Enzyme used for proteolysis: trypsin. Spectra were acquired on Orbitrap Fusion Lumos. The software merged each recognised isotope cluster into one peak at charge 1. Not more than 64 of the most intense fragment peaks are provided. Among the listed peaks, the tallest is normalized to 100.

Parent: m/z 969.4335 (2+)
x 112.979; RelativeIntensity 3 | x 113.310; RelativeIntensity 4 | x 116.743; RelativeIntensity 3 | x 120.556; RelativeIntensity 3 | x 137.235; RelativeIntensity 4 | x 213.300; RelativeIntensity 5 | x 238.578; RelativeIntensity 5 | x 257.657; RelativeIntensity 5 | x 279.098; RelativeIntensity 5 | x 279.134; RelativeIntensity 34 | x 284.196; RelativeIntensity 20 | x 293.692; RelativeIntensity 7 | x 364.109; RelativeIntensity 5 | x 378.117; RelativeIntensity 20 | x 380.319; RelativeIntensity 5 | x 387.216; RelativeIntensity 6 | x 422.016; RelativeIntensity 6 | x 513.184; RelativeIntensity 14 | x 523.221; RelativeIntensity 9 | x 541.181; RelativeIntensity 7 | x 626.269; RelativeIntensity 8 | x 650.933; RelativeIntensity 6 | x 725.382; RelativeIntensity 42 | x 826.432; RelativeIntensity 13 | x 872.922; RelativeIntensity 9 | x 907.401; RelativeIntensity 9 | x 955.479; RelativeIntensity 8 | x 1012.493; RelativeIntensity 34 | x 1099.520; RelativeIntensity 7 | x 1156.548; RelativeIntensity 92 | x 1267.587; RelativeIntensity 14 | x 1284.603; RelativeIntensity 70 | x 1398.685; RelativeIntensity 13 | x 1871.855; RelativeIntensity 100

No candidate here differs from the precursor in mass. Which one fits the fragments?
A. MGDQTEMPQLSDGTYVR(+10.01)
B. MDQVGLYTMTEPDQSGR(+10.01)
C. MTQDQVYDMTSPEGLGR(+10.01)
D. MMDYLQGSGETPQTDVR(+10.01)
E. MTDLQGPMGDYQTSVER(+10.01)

(D)
The counts of b and y ions that match are 1 for A, 0 for B, 2 for C, 10 for D and 0 for E.

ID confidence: 99%
Annotation: [(279.098, "int DY"), (284.196, "y2"), (378.117, "b3"), (513.184, "a4"), (523.221, "int MDYL"), (541.181, "b4"), (725.382, "y6"), (826.432, "y7"), (955.479, "y8"), (1012.493, "y9"), (1099.520, "y10"), (1156.548, "y11"), (1267.587, "y12-NH3"), (1284.603, "y12")]